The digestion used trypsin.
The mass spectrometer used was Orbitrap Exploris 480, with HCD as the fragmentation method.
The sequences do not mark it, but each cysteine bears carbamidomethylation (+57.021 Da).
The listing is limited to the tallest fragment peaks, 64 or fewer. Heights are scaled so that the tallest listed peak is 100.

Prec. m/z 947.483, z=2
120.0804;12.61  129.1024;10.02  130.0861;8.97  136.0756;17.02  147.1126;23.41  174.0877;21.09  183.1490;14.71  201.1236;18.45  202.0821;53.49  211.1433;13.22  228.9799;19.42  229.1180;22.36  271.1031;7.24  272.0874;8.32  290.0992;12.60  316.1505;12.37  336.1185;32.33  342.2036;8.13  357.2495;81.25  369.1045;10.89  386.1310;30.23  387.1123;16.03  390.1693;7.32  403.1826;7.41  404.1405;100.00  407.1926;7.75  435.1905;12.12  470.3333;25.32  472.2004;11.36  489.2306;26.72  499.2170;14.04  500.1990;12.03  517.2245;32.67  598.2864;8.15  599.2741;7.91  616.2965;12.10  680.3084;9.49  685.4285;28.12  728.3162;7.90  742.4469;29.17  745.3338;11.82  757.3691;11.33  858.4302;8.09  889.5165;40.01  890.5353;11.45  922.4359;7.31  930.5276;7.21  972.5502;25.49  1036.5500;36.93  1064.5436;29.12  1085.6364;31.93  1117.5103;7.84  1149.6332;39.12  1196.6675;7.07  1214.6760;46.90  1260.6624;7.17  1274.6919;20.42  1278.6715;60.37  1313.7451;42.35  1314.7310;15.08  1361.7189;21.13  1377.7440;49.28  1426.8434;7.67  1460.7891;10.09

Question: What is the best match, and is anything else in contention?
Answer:
1) NSSDIVELM(ox)FGSQLPIK (prob. 99%)

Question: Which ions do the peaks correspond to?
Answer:
| m/z | ion |
|---|---|
| 147.1126 | y1 |
| 357.2495 | y3 |
| 470.3333 | y4 |
| 685.4285 | y6 |
| 742.4469 | y7 |
| 889.5165 | y8 |
| 1036.5500 | y9 |
| 1149.6332 | y10 |
| 1278.6715 | y11 |
| 1377.7440 | y12 |
| 202.0821 | b2 |
| 404.1405 | b4 |
| 517.2245 | b5 |
| 616.2965 | b6 |
| 745.3338 | b7 |
| 129.1024 | y1-H2O |
| 130.0861 | y1-NH3 |
| 972.5502 | y9-CH4SO |
| 1085.6364 | y10-CH4SO |
| 1214.6760 | y11-CH4SO |
| 1260.6624 | y11-H2O |
| 1313.7451 | y12-CH4SO |
| 271.1031 | b3-H2O |
| 272.0874 | b3-NH3 |
| 386.1310 | b4-H2O |
| 387.1123 | b4-NH3 |
| 499.2170 | b5-H2O |
| 500.1990 | b5-NH3 |
| 598.2864 | b6-H2O |
| 728.3162 | b7-NH3 |
| 174.0877 | a2 |
| 489.2306 | a5 |
| 183.1490 | int(LP-CO) |
| 201.1236 | int(DI-CO) |
| 211.1433 | int(LP) |
| 229.1180 | int(DI) |
| 290.0992 | int(SSD) |
| 316.1505 | int(SDI) |
| 342.2036 | int(IVE) |
| 390.1693 | int(ELM(ox)) |
| 403.1826 | int(SSDI) |
| 120.0804 | F immonium |

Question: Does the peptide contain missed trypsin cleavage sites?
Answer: No missed sites.

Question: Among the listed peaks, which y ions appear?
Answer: y1, y3, y4, y6, y7, y8, y9, y10, y11 and y12.

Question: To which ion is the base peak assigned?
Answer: m/z 404.1405 is identified as b4, representing the first 4 residues (NSSD), charge 1+.

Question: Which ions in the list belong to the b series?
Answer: b2, b4, b5, b6 and b7.